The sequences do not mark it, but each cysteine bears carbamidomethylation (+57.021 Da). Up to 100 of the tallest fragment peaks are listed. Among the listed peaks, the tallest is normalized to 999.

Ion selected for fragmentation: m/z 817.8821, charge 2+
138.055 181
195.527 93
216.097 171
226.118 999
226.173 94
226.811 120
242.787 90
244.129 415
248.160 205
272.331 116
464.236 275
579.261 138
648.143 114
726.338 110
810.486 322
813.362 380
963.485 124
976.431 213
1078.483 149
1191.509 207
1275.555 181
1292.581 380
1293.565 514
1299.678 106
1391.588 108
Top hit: GSVVTNTYSFDTDTK [99%]
Mods: none
Precursor error: +1.5 ppm
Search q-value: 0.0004
Ion assignments: y2 at 248.160, y4 at 464.236, y5 at 579.261, y6 at 726.338, y7 at 813.362, y8 at 976.431, y10 at 1191.509, y11 at 1292.581, b3 at 244.129, y11-NH3 at 1275.555, b3-H2O at 226.118, TN internal at 216.097

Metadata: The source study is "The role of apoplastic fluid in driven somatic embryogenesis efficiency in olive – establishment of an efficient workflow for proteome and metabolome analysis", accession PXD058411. Sample: Olea europaea subsp. europaea. Conditioned medium centrifuged, filtered (0.45/0.22 µm), lyophilized, TCA/acetone precipitated (or loaded directly), S-Trap trypsin digestion, C18 StageTip cleanup; nanoLC on 50 cm C18, 90 min gradient, Orbitrap Exploris 240 positive DDA top20 HCD. The digestion used trypsin. Recorded on Orbitrap Exploris 240.